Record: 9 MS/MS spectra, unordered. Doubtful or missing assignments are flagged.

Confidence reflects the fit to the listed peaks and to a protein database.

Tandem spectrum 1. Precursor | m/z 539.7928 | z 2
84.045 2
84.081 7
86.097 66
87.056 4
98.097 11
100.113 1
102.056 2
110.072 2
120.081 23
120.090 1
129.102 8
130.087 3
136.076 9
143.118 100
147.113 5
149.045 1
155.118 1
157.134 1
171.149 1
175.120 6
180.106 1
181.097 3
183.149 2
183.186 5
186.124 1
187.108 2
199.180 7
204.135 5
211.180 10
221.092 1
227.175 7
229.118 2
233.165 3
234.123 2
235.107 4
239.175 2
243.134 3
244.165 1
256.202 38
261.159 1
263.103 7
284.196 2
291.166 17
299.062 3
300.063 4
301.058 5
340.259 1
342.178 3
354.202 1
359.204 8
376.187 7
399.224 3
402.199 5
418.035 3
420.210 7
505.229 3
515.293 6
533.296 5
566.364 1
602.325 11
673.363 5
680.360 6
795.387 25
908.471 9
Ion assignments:
147.113: y1 +K
204.135: y2 +G
291.166: y3 +S
420.210: y4 +E
533.296: y5 +L
680.360: y6 +F
795.387: y7 +D
908.471: y8 +I
284.196: b2 +(+57.02)-LI
399.224: b3 +D
129.102: y1-H2O
130.087: y1-NH3
186.124: y2-H2O
187.108: y2-NH3
402.199: y4-H2O
143.118: a1
256.202: a2
229.118: int(ID)
233.165: int(FL-CO)
235.107: int(DF-CO)
243.134: int(LE)
261.159: int(FL)
263.103: int(DF)
376.187: int(IDF)
505.229: int(DFLE)
84.045: imm. E-H2O
84.081: imm. K-NH3
86.097: imm. L/I
102.056: imm. E
120.081: imm. F
Candidate: (+57.02)-LIDFLESGK
Conf.: fairly confident
Lower-ranked matches: none
Formula: C49H79N11O16 | Mass error: +0.4 ppm | Matched intensity: 74% | Measured neutral mass: 1077.571 Da | Residues the ladder does not order: none

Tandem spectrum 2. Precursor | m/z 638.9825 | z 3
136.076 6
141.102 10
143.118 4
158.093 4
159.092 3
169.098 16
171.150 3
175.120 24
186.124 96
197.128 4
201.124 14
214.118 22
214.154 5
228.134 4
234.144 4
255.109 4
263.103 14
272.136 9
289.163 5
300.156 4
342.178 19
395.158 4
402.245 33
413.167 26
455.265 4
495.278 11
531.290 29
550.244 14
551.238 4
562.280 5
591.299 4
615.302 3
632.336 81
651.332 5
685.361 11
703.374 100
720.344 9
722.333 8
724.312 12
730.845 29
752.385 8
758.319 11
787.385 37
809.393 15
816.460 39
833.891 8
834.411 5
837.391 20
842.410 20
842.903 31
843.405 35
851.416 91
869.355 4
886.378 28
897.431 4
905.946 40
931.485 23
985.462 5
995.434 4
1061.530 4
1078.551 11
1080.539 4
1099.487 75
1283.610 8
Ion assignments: nothing assigned
Candidate: unidentified
Measured neutral mass: 1913.926 Da

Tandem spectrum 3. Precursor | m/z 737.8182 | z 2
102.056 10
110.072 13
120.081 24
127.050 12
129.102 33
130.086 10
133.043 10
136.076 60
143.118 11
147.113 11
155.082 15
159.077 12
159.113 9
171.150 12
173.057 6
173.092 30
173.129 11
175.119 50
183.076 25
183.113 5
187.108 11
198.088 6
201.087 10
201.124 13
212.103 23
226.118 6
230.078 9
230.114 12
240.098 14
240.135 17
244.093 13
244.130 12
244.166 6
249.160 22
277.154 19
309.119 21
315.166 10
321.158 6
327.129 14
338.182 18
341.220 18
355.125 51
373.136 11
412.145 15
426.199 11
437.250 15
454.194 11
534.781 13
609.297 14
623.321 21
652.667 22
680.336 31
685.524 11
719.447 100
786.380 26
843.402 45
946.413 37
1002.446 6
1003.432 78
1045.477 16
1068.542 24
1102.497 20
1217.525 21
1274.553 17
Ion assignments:
175.119: y1 +R
338.182: y2 +Y
437.250: y3 +V
609.297: y4 +D(+57.02)
680.336: y5 +A
843.402: y6 +Y
1003.432: y7 +C(+57.02)
1102.497: y8 +V
1217.525: y9 +D
1274.553: y10 +G
201.087: b2 +EA
373.136: b4 +GD
321.158: y2-NH3
183.076: b2-H2O
240.098: b3-H2O
355.125: b4-H2O
454.194: b5-H2O
102.056: a1
173.092: a2
230.114: a3
173.057: int(GD)
244.093: int(AD(+57.02))
133.043: imm. C(cam)
136.076: imm. Y
Candidate: EAGDVC(+57.02)YAD(+57.02)VYR
Conf.: leaning
Lower-ranked matches: none
Measured neutral mass: 1473.622 Da

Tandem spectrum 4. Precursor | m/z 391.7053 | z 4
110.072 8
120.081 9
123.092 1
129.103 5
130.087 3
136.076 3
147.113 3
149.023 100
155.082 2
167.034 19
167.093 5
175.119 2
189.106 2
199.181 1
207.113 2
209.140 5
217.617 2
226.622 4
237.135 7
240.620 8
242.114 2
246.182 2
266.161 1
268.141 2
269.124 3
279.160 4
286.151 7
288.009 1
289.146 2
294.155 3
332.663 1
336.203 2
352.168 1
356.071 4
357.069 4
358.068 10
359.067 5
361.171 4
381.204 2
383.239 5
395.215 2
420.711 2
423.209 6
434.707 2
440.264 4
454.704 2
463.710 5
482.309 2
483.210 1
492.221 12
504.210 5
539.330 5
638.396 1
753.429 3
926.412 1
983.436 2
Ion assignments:
147.113: y1 +K
246.182: y2 +V
440.264: y3 +H(+57.02)
539.330: y4 +V
638.396: y5 +V
753.429: y6 +D
381.204: y10³⁺
286.151: b2 +ER
423.209: b3 +H
289.146: b5²⁺ +PG
332.663: b6²⁺ +S
926.412: b8 +FD
463.710: b8²⁺
129.103: y1-H2O
130.087: y1-NH3
268.141: b2-H2O
269.124: b2-NH3
454.704: b8-H2O²⁺
395.215: a3
242.114: int(PGS)
504.210: int(PGSFD)
110.072: imm. H
120.081: imm. F
Candidate: ERHPGSFDVVH(+57.02)VK
Conf.: leaning
Lower-ranked matches: none
Measured neutral mass: 1562.792 Da

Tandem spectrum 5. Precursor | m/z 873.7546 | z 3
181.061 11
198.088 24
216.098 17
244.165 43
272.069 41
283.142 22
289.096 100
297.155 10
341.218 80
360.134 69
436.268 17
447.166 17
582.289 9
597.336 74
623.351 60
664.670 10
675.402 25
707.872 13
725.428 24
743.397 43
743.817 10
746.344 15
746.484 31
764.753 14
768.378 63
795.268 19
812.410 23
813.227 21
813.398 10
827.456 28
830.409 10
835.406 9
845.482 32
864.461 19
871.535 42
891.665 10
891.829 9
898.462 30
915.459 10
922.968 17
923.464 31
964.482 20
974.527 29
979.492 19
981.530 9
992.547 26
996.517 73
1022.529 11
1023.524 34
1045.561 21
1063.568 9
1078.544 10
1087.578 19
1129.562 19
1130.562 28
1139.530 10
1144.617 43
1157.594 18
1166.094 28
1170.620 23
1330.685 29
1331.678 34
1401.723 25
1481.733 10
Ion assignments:
244.165: y2 +PK
341.218: y3 +P
623.351: y6 +PGQ
1170.620: y10
1129.562: y20²⁺
289.096: b2 +C(+57.02)Q
360.134: b3 +A
447.166: b4 +S
272.069: b2-NH3
283.142: int(PGQ)
Candidate: C(+57.02)QASESIGN(+0.98)ELAWYQQKPGQPPK selected as M+2
Conf.: leaning
Lower-ranked matches: C(+57.02)QASESIGNELAWYQQKPGQPPK selected as M+3 (doubtful)
Measured neutral mass: 2618.242 Da (M+2 peak)

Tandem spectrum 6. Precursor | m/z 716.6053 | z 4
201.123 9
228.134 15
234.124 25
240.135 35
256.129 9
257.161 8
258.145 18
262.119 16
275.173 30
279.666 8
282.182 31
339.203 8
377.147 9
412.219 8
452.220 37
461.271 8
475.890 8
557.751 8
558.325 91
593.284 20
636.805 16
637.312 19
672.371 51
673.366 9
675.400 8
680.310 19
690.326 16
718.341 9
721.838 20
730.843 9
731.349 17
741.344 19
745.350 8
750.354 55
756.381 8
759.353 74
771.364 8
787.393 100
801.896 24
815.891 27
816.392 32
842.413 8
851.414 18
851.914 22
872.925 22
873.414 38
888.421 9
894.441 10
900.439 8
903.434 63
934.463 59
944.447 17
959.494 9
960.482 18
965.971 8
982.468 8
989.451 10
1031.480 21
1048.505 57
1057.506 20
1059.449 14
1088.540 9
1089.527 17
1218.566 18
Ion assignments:
275.173: y2 +QK
461.271: y4 +SV
558.325: y5 +P
279.666: y5²⁺
672.371: y6 +N
787.393: y7 +D
934.463: y8 +F
1048.505: y9 +N
282.182: b3 +LAP
851.414: b17²⁺
257.161: y2-H2O
258.145: y2-NH3
1031.480: y9-NH3
842.413: b17-H2O²⁺
240.135: int(APA)
256.129: int(PAS)
377.147: int(NFD)
412.219: int(PSVQ)
851.914: b17²⁺ iso1
Candidate: LAPASNM(+15.99)TSQRPVSSTGINFDNPSVQK selected as M+1
Conf.: leaning
Lower-ranked matches: LAPASN(+0.98)M(+15.99)TSQRPVSSTGINFDNPSVQK (doubtful)
Measured neutral mass: 2862.392 Da (M+1 peak)

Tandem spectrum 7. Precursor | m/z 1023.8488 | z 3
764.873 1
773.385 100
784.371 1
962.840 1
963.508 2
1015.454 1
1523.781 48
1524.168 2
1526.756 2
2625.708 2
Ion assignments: nothing assigned
Candidate: no peptide assigned
Measured neutral mass: 3068.525 Da

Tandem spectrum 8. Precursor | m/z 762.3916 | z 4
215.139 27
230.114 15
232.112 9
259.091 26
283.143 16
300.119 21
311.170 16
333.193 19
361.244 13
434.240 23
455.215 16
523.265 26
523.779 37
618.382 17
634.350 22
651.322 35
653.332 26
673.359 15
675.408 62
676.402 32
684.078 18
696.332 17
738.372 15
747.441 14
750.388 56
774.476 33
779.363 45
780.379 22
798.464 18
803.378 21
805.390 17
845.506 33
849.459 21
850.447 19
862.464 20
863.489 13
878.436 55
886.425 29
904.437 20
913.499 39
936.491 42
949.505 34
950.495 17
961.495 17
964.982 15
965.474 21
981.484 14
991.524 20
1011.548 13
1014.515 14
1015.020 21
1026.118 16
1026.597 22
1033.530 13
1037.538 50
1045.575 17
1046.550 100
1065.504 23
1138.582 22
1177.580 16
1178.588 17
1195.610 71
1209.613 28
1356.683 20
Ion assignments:
333.193: y2 +WK
434.240: y3 +T
634.350: y5 +TV
747.441: y6 +I
862.464: y7 +D
949.505: y8 +S
1046.550: y9 +P
523.779: y9²⁺
1209.613: y10 +Y
1356.683: y11 +F
964.982: y16²⁺
1014.515: y17²⁺ +V
259.091: b2 +EE
803.378: b8
455.215: b4-H2O
230.114: int(GTA)
300.119: int(PSD)
1015.020: y17²⁺ iso1
Candidate: EELTTGTATIVC(+57.02)VANKFYPSDITVTWK selected as M+2
Conf.: confident
Lower-ranked matches: none
Formula: C137H214N32O44S | Matched intensity: 28% | Measured neutral mass: 3045.537 Da (M+2 peak) | Residues the ladder does not order: L3-A8, T9-I10, C12-K16, T23-V24, W26-K27

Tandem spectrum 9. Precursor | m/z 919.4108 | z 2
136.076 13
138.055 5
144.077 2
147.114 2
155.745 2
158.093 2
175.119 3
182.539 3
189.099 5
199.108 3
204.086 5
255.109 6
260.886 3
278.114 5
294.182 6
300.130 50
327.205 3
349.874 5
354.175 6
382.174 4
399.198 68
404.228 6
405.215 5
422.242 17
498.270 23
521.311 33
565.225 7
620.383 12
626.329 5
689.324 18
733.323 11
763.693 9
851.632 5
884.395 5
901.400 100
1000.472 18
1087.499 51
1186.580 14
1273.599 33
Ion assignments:
175.119: y1 +R
689.324: y6
901.400: y8 +PD
1000.472: y9 +V
1087.499: y10 +S
1186.580: y11 +V
1273.599: y12 +S
565.225: b5
158.093: y1-NH3
733.323: b7-H2O
278.114: int(YN)
136.076: imm. Y
Candidate: TDYNASVSVPDSSGPE(+57.02)R
Conf.: doubtful
Lower-ranked matches: none
Measured neutral mass: 1836.807 Da

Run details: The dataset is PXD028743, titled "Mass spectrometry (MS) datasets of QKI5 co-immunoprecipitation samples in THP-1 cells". organism=Homo sapiens. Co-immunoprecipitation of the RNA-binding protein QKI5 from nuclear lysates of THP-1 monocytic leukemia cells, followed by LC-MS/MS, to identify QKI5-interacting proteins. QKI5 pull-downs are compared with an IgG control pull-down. Recorded for this sample: strain: THP-1; material: nuclear lysate; treatment: anti-QKI5 immunoprecipitation. Proteins were proteolysed with trypsin. Instrument = Q Exactive; fragmentation = HCD.